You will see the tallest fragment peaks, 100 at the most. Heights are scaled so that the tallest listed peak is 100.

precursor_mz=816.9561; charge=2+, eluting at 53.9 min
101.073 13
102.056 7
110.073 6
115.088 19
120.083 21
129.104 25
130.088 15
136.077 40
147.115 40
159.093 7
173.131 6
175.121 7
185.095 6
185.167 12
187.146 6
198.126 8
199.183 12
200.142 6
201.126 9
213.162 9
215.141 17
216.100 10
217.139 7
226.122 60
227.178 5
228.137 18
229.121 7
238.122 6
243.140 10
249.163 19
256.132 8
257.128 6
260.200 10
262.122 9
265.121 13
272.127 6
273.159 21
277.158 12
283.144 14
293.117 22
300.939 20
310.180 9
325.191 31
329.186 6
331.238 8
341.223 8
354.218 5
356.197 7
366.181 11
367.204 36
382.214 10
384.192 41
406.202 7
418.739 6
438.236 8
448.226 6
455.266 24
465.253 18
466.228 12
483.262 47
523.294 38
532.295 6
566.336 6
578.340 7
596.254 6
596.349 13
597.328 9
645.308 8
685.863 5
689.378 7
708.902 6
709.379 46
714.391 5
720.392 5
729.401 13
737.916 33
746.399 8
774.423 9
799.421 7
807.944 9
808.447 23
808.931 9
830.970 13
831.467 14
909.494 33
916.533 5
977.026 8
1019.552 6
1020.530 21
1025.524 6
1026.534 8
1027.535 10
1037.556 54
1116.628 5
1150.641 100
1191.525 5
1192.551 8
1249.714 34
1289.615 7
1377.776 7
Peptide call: TGPQVIQTVWGVGYK, confident
Modified residues: none; Formula: C76H117N19O21; Calculated mass: 1631.8671 Da
Peaks accounted for: 147.115: y1 | 310.180: y2 | 367.204: y3 | 523.294: y5 | 709.379: y6 | 808.447: y7 | 909.494: y8 | 1037.556: y9 | 1150.641: y10 | 1249.714: y11 | 1377.776: y12 | 737.916: y13(2+) | 256.132: b3 | 384.192: b4 | 483.262: b5 | 596.349: b6 | 129.104: y1-H2O | 130.088: y1-NH3 | 1019.552: y9-H2O | 1020.530: y9-NH3 | 729.401: y13-NH3(2+) | 238.122: b3-H2O | 366.181: b4-H2O | 465.253: b5-H2O | 578.340: b6-H2O | 228.137: a3 | 356.197: a4 | 455.266: a5 | 807.944: prec-H2O(2+) | 173.131: int. TV-CO | 185.167: int. VI-CO | 198.126: int. PQ-CO | 201.126: int. TV | 213.162: int. VI | 226.122: int. PQ | 283.144: int. GPQ | 325.191: int. PQV | 329.186: int. QTV | 341.223: int. QVI | 382.214: int. GPQV | 566.336: int. PQVIQ | 101.073: imm(Q) | 136.077: imm(Y) | 159.093: imm(W)

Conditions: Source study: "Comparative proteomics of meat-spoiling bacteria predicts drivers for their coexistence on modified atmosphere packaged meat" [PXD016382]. Conditions of this sample: material: bacterial cells; medium: meat simulation medium; time: exponential growth phase. Enzymatic digestion was performed using trypsin. Measured on Q Exactive HF-X (HCD).